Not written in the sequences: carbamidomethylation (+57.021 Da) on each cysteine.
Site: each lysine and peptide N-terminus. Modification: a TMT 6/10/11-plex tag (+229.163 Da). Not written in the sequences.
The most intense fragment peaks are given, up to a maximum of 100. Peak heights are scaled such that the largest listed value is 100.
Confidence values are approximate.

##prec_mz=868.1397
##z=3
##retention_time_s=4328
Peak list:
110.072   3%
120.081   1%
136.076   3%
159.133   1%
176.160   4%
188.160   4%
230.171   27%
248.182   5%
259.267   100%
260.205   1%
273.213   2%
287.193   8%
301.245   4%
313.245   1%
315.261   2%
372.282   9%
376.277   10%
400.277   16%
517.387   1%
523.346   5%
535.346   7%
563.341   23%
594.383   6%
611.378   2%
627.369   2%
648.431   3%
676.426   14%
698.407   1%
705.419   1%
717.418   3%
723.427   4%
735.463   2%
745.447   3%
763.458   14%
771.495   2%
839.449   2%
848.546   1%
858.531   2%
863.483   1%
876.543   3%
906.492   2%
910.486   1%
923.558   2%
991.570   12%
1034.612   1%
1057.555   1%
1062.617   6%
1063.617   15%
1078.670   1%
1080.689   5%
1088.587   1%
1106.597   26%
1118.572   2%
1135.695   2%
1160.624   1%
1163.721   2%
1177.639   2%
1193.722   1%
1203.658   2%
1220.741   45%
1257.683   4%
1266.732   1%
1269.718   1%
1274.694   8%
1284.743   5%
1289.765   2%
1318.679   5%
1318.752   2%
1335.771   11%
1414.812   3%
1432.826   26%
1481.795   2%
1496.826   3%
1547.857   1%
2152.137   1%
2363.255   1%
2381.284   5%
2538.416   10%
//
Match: GLYLSIDDPDGM[+15.9949]KEAFK - 99%
Molecular formula: C109[13C]12H191N22[15N]3O35S
Calculated monoisotopic mass: 2601.3969 Da
Precursor error: +0.2 ppm
Matched intensity: 59%
From protein: NAD-dependent malic enzyme 3 (malS, O34389)
Protein's organism: Bacillus subtilis
Observed mass: 2601.397 Da
Fragment annotation: 1220.741 -> y7-CH4SO, 230.171 -> cleaved tag, 1432.826 -> y9-CH4SO, 1106.597 -> b8, 563.341 -> b3, 400.277 -> b2, 676.426 -> b4, 763.458 -> b5, 991.570 -> b7, 1335.771 -> y8-CH4SO, 376.277 -> y1, 372.282 -> a2, 287.193 -> b1, 535.346 -> a3, 594.383 -> y3, 1080.689 -> y5, 1318.679 -> b10, 523.346 -> y2, 1284.743 -> y7, 723.427 -> y4, 136.076 -> imm. Y, 745.447 -> b5-H2O, 648.431 -> a4, 876.543 -> b6, 1496.826 -> y9, 1163.721 -> y6-CH4SO, 735.463 -> a5, 858.531 -> b6-H2O, 1203.658 -> b9, 1088.587 -> b8-H2O, 848.546 -> a6, 1547.857 -> y10-CH4SO, 120.081 -> imm. F, 1266.732 -> y7-H2O, 705.419 -> y4-H2O

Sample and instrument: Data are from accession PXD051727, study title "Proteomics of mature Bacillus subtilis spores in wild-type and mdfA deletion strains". Sample species: Bacillus subtilis PY79. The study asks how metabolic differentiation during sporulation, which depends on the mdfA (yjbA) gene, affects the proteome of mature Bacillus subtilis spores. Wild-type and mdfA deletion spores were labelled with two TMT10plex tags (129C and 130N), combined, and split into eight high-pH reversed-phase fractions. Recorded for this sample: strain: PY79; material: mature spores; extract: high pH reversed-phase peptide fraction; fraction: 4. Protease: trypsin. Note that the instrument was Orbitrap Fusion.